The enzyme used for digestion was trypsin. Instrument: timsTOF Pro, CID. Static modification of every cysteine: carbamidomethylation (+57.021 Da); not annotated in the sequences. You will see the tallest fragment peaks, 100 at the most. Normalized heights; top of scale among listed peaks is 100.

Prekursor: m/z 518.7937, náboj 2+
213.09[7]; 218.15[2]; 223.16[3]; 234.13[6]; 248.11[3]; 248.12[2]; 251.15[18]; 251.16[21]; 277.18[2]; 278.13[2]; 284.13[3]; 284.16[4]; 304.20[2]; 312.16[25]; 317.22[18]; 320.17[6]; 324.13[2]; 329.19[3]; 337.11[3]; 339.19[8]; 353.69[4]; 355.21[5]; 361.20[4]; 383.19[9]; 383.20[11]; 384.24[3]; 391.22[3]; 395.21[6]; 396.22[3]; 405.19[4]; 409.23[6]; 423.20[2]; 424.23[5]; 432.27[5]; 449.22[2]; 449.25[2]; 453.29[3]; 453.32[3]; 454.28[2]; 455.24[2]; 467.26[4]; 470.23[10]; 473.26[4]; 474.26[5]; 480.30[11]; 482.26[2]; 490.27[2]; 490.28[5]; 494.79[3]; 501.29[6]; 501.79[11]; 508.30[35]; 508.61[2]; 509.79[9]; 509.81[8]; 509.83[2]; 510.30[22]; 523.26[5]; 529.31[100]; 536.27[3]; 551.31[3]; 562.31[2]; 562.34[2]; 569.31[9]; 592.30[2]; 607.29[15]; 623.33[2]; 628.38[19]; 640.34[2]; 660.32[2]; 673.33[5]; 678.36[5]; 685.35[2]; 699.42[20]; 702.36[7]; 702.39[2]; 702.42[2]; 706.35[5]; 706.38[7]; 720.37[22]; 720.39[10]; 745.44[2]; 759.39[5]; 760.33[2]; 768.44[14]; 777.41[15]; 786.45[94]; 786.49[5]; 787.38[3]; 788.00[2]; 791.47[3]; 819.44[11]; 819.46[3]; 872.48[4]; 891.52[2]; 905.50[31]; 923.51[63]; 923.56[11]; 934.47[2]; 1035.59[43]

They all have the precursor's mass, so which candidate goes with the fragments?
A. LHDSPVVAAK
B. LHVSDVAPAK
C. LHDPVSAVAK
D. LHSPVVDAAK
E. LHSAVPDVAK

The answer is E, LHSAVPDVAK. Matching b and y ions: 4 for A, 4 for B, 6 for C, 4 for D and 10 for E.

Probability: 0.99
Fragment ions: 218.15 [y2], 223.16 [a2], 251.15 [b2], 312.16 [int(VPD)], 317.22 [y3], 320.17 [b3-H2O], 355.21 [int(SAVP)], 391.22 [b4-H2O], 395.21 [int(HSAV)], 409.23 [b4], 480.30 [a5], 490.28 [b5-H2O], 508.30 [b5], 509.79 [p-H2O²⁺], 529.31 [y5], 628.38 [y6], 699.42 [y7], 702.36 [b7-H2O], 720.37 [b7], 768.44 [y8-H2O], 786.45 [y8], 819.44 [b8], 872.48 [b9-H2O], 905.50 [y9-H2O], 923.51 [y9]